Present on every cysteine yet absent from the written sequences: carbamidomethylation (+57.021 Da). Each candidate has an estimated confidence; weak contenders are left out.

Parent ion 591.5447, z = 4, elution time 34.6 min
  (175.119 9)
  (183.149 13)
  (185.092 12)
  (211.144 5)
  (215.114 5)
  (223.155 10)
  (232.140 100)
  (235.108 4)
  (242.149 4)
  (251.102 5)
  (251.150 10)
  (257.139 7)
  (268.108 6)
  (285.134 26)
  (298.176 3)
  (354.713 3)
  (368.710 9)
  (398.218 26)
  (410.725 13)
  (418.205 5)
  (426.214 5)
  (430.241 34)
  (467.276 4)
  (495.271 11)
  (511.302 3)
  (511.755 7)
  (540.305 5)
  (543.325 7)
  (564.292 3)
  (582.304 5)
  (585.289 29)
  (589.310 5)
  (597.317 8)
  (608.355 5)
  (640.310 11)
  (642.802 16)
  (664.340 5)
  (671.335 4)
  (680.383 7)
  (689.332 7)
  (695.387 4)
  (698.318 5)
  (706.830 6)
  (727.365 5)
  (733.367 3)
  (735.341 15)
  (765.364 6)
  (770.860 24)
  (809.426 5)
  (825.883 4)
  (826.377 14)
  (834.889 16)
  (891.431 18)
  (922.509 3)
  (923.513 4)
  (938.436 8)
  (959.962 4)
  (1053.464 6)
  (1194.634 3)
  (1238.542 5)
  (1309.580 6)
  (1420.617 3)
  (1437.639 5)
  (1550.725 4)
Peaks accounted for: {"y1": 175.119, "y2": 232.140, "y4": 418.205, "y6": 664.340, "y7^2": 410.725, "y9^2": 511.755, "y10^2": 585.289, "y11^2": 642.802, "y12^2": 706.830, "y13^2": 735.341, "y14^2": 770.860, "y15^2": 834.889, "y16^2": 891.431, "y17^2": 959.962, "y17^3": 640.310, "y18^3": 689.332, "b2": 185.092, "b3": 298.176, "b5": 582.304, "b6": 695.387, "b12^2": 671.335, "y2-17": 215.114, "y12-17^2": 698.318, "y15-18^2": 825.883, "y15-17^2": 826.377, "b5-18": 564.292, "internal PI-28": 183.149, "internal PI": 211.144, "internal HI-28": 223.155, "internal FS": 235.108, "internal HI": 251.150, "internal FH-28": 257.139, "internal FH": 285.134, "internal IFH": 398.218, "internal PIFH": 495.271, "internal IFHI": 511.302, "internal PIFHI": 608.355}
Suggested sequence: SPIFHIQAGQDFSDRFVADGR (secure, 99%)
PTMs: none; Theoretical neutral mass: 2362.1454 Da; Source protein: Peptidoglycan-binding protein CsiV (VSAL_II0697, B6ERW7); Location: 108-128; Precursor neutral mass: 2362.150 Da
Probable co-eluting peptide: AGLGM[Oxidation]MDGVLEHIPSAR, 3+, precursor 590.63. Ions: b3 242.149, y4 430.241, y5 543.325, y6 680.383, y7 809.426, y8 922.509

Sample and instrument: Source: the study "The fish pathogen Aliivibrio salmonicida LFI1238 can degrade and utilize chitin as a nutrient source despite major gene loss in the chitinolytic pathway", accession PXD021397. Species sampled: Aliivibrio salmonicida LFI1238. Experimental condition: strain: LFI1238; medium: minimal medium with 1% beta-chitin as sole carbon source; time: mid-exponential phase. The peptides come from proteins digested with trypsin. The fragmentation method was HCD, and the measurements were made on Q Exactive.